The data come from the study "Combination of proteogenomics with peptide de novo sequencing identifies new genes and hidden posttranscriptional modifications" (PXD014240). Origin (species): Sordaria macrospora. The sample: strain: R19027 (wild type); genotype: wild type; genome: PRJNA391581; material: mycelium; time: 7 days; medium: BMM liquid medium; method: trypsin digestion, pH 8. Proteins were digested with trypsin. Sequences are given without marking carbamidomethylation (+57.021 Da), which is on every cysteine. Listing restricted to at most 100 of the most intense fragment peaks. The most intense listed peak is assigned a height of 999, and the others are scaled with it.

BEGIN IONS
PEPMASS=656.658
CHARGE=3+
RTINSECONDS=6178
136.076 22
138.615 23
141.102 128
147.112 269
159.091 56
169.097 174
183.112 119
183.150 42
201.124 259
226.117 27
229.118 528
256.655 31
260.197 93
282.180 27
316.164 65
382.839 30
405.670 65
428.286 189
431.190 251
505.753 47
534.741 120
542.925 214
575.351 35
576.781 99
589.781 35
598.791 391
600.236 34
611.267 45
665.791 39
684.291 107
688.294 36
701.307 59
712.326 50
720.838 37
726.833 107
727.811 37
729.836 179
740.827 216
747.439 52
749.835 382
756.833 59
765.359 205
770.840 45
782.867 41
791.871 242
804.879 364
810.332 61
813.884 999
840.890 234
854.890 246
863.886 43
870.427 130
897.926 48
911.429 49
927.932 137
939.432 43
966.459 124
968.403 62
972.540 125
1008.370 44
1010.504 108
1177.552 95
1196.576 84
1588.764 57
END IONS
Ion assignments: nothing assigned
Match: no confident match
Measured neutral mass: 1966.952 Da